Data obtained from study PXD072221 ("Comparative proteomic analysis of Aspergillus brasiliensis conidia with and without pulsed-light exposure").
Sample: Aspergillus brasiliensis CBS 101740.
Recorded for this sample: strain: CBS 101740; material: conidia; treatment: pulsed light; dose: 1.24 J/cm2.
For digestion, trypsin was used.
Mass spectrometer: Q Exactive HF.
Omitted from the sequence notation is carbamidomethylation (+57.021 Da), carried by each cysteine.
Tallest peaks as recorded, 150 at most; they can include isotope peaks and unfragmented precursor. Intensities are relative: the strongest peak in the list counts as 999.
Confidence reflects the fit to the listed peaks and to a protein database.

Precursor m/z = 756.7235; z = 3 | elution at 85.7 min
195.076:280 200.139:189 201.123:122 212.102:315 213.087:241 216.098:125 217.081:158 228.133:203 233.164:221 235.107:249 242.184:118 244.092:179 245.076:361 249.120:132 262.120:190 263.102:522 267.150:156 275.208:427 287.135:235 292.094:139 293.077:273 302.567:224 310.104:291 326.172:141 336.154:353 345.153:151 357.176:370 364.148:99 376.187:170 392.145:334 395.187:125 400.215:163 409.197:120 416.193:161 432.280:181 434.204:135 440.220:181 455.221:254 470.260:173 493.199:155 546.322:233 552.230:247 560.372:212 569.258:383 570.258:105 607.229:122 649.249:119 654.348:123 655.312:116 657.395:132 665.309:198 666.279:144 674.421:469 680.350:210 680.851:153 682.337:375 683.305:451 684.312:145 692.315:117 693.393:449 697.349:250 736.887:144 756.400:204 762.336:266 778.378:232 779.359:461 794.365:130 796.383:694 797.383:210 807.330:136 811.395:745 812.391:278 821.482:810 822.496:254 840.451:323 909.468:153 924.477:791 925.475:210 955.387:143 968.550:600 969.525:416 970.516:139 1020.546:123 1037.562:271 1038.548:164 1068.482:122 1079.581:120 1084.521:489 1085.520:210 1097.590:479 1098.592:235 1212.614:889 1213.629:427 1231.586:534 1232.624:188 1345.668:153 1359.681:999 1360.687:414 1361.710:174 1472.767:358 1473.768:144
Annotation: 275.208 y2 +KK, 560.372 y5 +TAI, 674.421 y6 +N, 821.482 y7 +F, 968.550 y8 +F, 1097.590 y9 +E, 1212.614 y10 +D, 1359.681 y11 +F, 680.350 y11²⁺, 1472.767 y12 +L, 736.887 y12²⁺, 212.102 b2 +NP, 440.220 b4 +DL, 569.258 b5 +E, 683.305 b6 +N, 796.383 b7 +L, 909.468 b8 +L, 657.395 y6-NH3, 1079.581 y9-H2O, 195.076 b2-NH3, 310.104 b3-NH3, 552.230 b5-NH3, 666.279 b6-NH3, 778.378 b7-H2O, 779.359 b7-NH3, 287.135 NTA internal, 326.172 PDL internal, 357.176 LEN internal, 376.187 LFD internal, 392.145 FDE internal, 400.215 NTAI internal, 434.204 FNTA internal, 470.260 LENL internal, 682.337 PDLENL internal, 570.258 b5 isotope, 680.851 y11²⁺ isotope, 684.312 b6 isotope, 797.383 b7 isotope, 1098.592 y9 isotope, 1360.687 y11 isotope, 1473.768 y12 isotope
Possible identities:
  NPDLENLLFDEFFNTAIKK	0.95
Formula: C105H158N24O32 | Theoretical neutral mass: 2267.1474 Da | Cleavages seen: 13 of 18 | Taxon: Aspergillus brasiliensis | Precursor neutral mass: 2267.149 Da | Order not shown by the fragments: N1-P2, D3-L4, T15-I17